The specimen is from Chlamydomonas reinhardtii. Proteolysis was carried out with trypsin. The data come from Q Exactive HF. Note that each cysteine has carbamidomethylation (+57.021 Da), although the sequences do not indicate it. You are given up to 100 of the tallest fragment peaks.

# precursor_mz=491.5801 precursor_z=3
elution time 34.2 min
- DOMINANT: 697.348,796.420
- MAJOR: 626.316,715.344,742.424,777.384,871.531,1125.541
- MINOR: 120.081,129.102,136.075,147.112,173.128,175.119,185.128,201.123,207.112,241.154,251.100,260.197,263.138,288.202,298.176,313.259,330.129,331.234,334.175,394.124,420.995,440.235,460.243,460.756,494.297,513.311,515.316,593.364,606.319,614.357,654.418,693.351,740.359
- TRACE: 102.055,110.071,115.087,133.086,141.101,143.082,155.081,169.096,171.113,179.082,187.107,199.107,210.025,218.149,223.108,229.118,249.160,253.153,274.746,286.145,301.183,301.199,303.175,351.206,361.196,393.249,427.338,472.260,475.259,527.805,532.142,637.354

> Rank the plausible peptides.
LAYDDVVAWHQR
Confidence in the match: very high, 99%
Also possible: n/a

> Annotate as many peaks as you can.
697.35 = y5, 796.42 = y6, 1125.54 = y9, 626.32 = y4, 136.08 = immonium Y, 175.12 = y1, 394.12 = int. YDD, 440.24 = y3, 185.13 = b2, 330.13 = int. DDV, 303.18 = y2, 110.07 = immonium H

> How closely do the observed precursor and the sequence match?
Expected m/z 491.5809; deviation -1.6 ppm.

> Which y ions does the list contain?
y1, y2, y3, y4, y5, y6 and y9.

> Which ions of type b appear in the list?
b2.

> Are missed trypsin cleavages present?
Zero missed sites.